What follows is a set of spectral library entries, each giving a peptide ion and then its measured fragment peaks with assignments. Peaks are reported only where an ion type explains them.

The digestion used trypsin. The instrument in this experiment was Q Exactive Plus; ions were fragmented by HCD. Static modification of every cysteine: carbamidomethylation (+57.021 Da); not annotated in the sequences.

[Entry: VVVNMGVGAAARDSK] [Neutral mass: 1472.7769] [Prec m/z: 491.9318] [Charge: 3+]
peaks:
• {1062.540, 8} y11
• {931.492, 27} y10
• {874.470, 9} y9
• {775.401, 48} y8
• {718.380, 8} y7
• {647.348, 11} y6
• {638.325, 17} y13^2
• {588.787, 7} y12^2
• {531.770, 11} y11^2
• {402.178, 10} VNMG internal
• {303.111, 9} NMG internal
• {234.144, 36} y2
• {216.133, 8} y2-H2O
• {214.118, 22} GVG internal
• {199.143, 40} b2
• {171.148, 79} a2
• {147.112, 60} y1
• {130.086, 36} y1-NH3
• {129.102, 100} y1-H2O
Posterior probability: 99%

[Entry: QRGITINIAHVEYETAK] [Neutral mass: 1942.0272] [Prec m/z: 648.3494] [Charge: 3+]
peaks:
• {1047.502, 16} y9
• {976.470, 33} y8
• {967.569, 53} b9
• {896.533, 15} b8
• {868.538, 17} a8
• {863.443, 13} b15^2
• {854.434, 11} b15-H2O^2
• {839.405, 35} y7
• {812.925, 13} b14^2
• {804.415, 11} b14-NH3^2
• {783.445, 56} b7
• {748.409, 13} b13^2
• {740.340, 26} y6
• {669.407, 13} b6
• {666.868, 25} b12^2
• {642.668, 12} p-NH3^3
• {611.302, 12} y5
• {602.346, 11} b11^2
• {556.327, 14} b5
• {552.815, 29} b10^2
• {488.735, 17} y8^2
• {392.225, 17} b7^2
• {319.197, 13} y3
• {293.111, 16} EY internal
• {265.117, 14} EY-CO internal
• {229.118, 12} VE internal
• {228.133, 20} IN internal
• {218.149, 24} y2
• {215.138, 18} IT internal
• {201.123, 31} y2-NH3
• {200.138, 39} y2-H2O
• {197.128, 15} IT-H2O internal
• {187.143, 19} IT-CO internal
• {171.111, 10} GI internal
• {147.112, 70} y1
• {143.118, 17} GI-CO internal
• {136.075, 100} imm. Y
Posterior probability: 98%